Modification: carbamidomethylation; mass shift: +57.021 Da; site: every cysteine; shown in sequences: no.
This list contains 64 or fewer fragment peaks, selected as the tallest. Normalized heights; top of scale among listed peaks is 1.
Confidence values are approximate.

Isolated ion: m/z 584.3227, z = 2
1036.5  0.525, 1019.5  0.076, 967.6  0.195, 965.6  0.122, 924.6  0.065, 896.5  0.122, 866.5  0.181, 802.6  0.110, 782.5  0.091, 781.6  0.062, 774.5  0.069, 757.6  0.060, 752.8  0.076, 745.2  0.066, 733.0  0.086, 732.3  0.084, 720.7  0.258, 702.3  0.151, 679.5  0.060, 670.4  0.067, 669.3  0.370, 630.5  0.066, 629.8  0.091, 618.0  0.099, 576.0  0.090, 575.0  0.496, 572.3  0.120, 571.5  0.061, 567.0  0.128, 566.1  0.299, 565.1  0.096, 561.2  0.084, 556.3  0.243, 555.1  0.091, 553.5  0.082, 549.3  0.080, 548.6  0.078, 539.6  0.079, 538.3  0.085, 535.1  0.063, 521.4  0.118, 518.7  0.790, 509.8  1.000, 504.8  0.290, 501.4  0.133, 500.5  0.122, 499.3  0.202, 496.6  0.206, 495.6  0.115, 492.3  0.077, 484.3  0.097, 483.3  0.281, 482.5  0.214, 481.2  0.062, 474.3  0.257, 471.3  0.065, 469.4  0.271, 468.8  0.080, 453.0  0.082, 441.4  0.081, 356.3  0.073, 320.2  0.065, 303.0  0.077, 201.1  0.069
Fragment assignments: b(10)-H2O++ (509.8), b(10)++ (518.7), b(10) (1036.5), precursor-H2O++ (575.0), y(6) (669.3), b(9)++ (483.3), y(5) (556.3), b(5) (499.3), y(9) (967.6), b(9) (965.6), y(8) (896.5), y(7) (782.5), y(5)-H2O (538.3), y(4) (441.4), b(10)-NH3 (1019.5), b(2) (201.1), y(6) 13C (670.4), a(5) (471.3), b(5)-H2O (481.2)
Top candidate: SLANIIDHTAL (very high, 99%)
Elemental formula: C51H86N14O17; Matched intensity: 49%; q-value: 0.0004; From protein: Deoxyribose-phosphate aldolase (deoC, P39121); Protein's organism: Bacillus subtilis; Precursor neutral mass: 1166.631 Da; Termini: one end was not made by the enzyme; Stretches of unproven order: S1-L2, H8-T9

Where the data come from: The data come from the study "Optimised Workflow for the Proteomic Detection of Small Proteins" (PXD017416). Biological source: Bacillus subtilis subsp. subtilis str. 168. Sample conditions: strain: 168 trp+; material: cells (intracellular proteins); extract: Lys-C digest; method: LTQ Orbitrap Elite, CID. Fragmented by CID. Fragment masses are of low resolution, good to about 0.5 m/z.